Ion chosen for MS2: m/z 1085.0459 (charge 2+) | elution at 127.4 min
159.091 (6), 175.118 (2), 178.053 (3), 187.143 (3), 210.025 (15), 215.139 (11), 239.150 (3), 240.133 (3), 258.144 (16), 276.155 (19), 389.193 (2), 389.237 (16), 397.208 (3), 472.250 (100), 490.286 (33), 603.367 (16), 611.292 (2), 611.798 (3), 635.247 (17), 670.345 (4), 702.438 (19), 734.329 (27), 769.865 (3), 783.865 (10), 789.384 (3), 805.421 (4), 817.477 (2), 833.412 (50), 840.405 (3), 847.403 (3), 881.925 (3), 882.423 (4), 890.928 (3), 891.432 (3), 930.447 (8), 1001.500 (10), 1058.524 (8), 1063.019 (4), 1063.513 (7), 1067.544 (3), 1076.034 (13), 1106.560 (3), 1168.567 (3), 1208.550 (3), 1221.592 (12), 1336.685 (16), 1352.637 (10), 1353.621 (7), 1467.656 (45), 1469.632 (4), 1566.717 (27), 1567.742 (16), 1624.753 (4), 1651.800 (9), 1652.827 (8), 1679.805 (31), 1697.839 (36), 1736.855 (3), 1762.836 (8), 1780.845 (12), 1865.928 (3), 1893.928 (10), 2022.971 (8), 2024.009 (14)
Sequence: VRTDPTYPAGYMDVITLEK
How sure: 0.99
Mods: none; Chemical formula: C97H153N23O31S; Monoisotopic mass: 2168.0824 Da; Precursor mass error: -2.4 ppm; Matched intensity: 82%; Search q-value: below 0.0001; Protein's organism: Drosophila melanogaster
Marked peaks:
* 276.155 = y2+
* 389.237 = y3+
* 490.286 = y4+
* 603.367 = y5+
* 702.438 = y6+
* 1336.685 = y12+
* 1697.839 = y15+
* 472.250 = b4+
* 670.345 = b6+
* 833.412 = b7+
* 1001.500 = b9+
* 1058.524 = b10+
* 1221.592 = b11+
* 611.292 = b11++
* 1352.637 = b12+
* 1467.656 = b13+
* 734.329 = b13++
* 1566.717 = b14+
* 783.865 = b14++
* 1679.805 = b15+
* 840.405 = b15++
* 1780.845 = b16+
* 890.928 = b16++
* 1893.928 = b17+
* 2022.971 = b18+
* 258.144 = y2-H2O+
* 611.798 = y11-NH3++
* 239.150 = b2-NH3+
* 1762.836 = b16-H2O+
* 881.925 = b16-H2O++
* 882.423 = b16-NH3++
* 805.421 = a7+
* 1651.800 = a15+
* 1865.928 = a17+
* 1076.034 = precursor-H2O++
* 187.143 = int. IT-CO
* 215.139 = int. IT
* 635.247 = int. PAGYMD
* 891.432 = b16++ isotope

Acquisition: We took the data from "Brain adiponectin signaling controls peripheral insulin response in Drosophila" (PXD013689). Sample origin: Drosophila melanogaster. Recorded for this sample: material: whole larvae lysate; extract: anti-Myc immunoprecipitation. The sample was digested using trypsin. Instrument | Q Exactive.